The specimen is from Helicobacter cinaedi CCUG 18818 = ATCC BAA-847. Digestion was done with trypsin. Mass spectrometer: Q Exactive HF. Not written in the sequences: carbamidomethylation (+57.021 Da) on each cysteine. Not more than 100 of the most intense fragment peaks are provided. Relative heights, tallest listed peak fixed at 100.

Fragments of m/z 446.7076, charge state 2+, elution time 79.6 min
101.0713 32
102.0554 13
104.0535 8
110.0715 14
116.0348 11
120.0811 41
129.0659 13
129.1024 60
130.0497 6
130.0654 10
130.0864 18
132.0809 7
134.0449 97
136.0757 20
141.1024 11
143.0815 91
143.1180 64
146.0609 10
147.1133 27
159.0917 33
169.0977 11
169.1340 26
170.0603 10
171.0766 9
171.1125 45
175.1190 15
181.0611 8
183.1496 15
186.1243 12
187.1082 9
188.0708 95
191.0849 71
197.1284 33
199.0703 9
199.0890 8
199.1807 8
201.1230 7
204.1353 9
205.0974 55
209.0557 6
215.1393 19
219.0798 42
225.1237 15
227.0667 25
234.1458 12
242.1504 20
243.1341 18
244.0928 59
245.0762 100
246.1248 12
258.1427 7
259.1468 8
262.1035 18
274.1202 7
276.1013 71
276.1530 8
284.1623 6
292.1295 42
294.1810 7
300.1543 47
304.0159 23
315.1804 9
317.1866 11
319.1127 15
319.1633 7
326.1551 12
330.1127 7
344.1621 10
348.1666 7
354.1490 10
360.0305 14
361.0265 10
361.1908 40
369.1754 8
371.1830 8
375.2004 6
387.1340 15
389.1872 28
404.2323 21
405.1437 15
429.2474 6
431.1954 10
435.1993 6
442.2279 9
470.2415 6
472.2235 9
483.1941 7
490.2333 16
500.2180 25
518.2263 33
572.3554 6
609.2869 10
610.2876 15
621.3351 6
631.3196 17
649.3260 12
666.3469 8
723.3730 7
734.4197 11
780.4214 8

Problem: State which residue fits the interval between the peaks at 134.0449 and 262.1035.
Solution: Subtraction gives 128.0586, which matches the residue mass of glutamine (Q) (128.0586).

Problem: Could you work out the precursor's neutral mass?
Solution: The value is 891.401 Da, the product of (m/z − 1.00728) and 2.

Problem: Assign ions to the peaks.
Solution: 101.0713 immonium Q, 102.0554 immonium E, 104.0535 immonium M, 116.0348 y1-H2O, 134.0449 y1, 191.0849 a2, 219.0798 b2, 244.0928 y2-H2O, 245.0762 y2-NH3, 262.1035 y2, 276.1013 b3, 300.1543 int(GIE), 361.1908 a4, 389.1872 b4, 431.1954 int(MGIE), 490.2333 a5, 500.2180 b5-H2O, 518.2263 b5

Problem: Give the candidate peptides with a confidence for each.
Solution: SMGIEIQD [very high, 99%]

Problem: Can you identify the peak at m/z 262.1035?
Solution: Ion: y2. m/z: 262.1035. Corresponds to the last 2 residues (QD), charge 1+.

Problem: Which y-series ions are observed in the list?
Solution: y1 and y2.

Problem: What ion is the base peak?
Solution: The identity of the m/z 245.0762 peak is y2-NH3: the last 2 residues (QD), charge 1+ after loss of ammonia.

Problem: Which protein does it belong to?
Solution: Large ribosomal subunit protein uL11 (rplK, A0AAI8QGS6), residues 134 to 141.